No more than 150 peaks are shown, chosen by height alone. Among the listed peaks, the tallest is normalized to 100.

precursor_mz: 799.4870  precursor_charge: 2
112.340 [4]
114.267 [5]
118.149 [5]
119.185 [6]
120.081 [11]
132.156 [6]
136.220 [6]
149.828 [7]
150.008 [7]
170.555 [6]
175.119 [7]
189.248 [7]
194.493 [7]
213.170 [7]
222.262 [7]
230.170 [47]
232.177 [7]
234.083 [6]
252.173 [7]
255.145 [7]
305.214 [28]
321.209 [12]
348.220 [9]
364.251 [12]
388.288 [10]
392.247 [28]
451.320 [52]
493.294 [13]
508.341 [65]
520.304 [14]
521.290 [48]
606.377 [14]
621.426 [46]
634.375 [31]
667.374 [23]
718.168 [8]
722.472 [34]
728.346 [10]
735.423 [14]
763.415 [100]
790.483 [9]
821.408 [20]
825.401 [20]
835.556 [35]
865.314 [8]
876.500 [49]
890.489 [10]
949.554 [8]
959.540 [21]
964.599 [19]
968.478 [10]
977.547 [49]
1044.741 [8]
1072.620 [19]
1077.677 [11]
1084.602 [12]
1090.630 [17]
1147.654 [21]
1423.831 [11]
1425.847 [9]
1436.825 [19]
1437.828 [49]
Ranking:
#1 (+304.21)-SELELTLGK(+304.21) (0.99)
Chemical formula: C59[13C]14H126N12[15N]4O22; Backbone bonds with an ion: 8 of 8; Source protein: Plectin (Plec, Q9QXS1); Position in protein: 1210-1218; Neutral mass: 1596.959 Da; Order taken from the database: none
Assigned peaks:
305.21	cleaved tag
364.25	a1
392.25	b1
451.32	y1
493.29	a2
508.34	y2
521.29	b2
606.38	a3
621.43	y3
634.38	b3
722.47	y4
735.42	a4
763.42	b4
790.48	prec-H2O 2+
835.56	y5
876.50	b5
949.55	a6
959.54	b6-H2O
964.60	y6
977.55	b6
1072.62	b7-H2O
1077.68	y7
1090.63	b7
1147.65	b8

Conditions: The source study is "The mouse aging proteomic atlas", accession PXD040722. Species sampled: Mus musculus. Tissue pulverised in liquid nitrogen; whole-tissue lysate in Laemmli buffer or low-soluble fraction after SDS/water washes; S-Trap trypsin digestion, TMT16plex labelling, high-pH RP fractionation; nano-LC C18 on Orbitrap Fusion Lumos, positive DDA. Experimental condition: strain: C57BL/6J; genotype: wild type; mixed in run: ages 6, 15, 24 and 30 months. Digestion: trypsin. The experiment used Orbitrap Fusion Lumos as its mass spectrometer.